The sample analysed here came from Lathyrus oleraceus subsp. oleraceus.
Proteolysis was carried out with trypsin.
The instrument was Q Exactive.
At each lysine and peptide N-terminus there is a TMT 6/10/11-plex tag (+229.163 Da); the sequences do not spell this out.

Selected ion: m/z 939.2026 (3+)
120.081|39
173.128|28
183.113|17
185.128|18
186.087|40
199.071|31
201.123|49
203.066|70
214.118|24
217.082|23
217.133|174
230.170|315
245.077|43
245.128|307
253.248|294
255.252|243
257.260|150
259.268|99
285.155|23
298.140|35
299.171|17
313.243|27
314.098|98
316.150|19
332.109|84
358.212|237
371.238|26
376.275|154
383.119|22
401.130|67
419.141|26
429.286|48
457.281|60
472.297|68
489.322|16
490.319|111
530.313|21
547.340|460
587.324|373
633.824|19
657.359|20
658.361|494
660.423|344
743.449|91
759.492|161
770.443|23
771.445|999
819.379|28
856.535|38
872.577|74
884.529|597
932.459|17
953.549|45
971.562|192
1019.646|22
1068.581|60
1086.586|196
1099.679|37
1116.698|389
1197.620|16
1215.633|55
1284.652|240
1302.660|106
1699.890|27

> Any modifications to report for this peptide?
Negative.

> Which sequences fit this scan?
ELDALLSDESLANVPFLVLGNK
ID confidence: very high

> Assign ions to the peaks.
b5 at 771.45, b6 at 884.53, b4 at 658.36, y3 at 547.34, y8 at 1116.70, b3 at 587.32, y4 at 660.42, whole tag at 230.17, int. PF at 245.13, b10-H2O at 1284.65, int. PFL at 358.21, b8 at 1086.59, b7 at 971.56, int. PF-CO at 217.13, y5 at 759.49, y1 at 376.28, y2 at 490.32, b10 at 1302.66, int. SDE-H2O at 314.10, a5 at 743.45, int. SDE at 332.11, y6 at 872.58, int. SD at 203.07, b2 at 472.30, int. VPFL at 457.28, b8-H2O at 1068.58, b9 at 1215.63, int. LS at 201.12, b7-H2O at 953.55, int. DE at 245.08, int. AN at 186.09, Imm-F at 120.08, a6 at 856.54, y8-NH3 at 1099.68, int. LSD-H2O at 298.14, int. ES-H2O at 199.07, int. LS-CO at 173.13, b14 at 1699.89, int. SDES at 419.14, int. NV at 214.12, int. ES at 217.08, int. ANV at 285.16, y7 at 1019.65, y3-NH3 at 530.31, int. LSD at 316.15, int. AL at 185.13, int. LAN at 299.17, int. LS-H2O at 183.11, b9-H2O at 1197.62

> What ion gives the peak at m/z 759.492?
The signal at m/z 759.492 corresponds to y5, namely the last 5 residues (VLGNK), charge 1+.

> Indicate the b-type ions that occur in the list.
b2, b3, b4, b5, b6, b7, b8, b9, b10 and b14.

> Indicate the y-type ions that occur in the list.
y1, y2, y3, y4, y5, y6, y7 and y8.

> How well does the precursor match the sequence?
Theory gives m/z 939.2001; the error is then +2.7 ppm.